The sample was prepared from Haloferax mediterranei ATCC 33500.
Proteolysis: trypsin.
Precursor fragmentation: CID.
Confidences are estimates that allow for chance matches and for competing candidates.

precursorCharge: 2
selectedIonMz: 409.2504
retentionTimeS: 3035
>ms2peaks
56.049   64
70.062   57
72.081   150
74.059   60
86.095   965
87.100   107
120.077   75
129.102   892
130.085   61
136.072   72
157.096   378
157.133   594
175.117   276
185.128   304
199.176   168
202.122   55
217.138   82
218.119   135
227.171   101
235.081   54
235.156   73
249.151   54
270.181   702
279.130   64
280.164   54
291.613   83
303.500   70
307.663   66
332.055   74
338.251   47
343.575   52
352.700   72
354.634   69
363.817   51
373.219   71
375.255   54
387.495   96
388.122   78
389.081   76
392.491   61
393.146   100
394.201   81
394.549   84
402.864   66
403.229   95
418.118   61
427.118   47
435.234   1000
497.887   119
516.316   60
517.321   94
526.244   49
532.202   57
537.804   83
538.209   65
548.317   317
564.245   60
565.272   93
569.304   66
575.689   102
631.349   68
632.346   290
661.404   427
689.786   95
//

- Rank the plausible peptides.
  GVLIPYR
P(correct): 0.90

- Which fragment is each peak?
  Imm-V 72.081; Imm-L/I 86.095; Imm-L/I 13C 87.100; a2 129.102; b2 157.096; y1 175.117; b3 270.181; y3 435.234; y4 548.317; y5 661.404

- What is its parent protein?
  Photosystem reaction center subunit H (HFX_1783, I3R5H7), residues 61 to 67.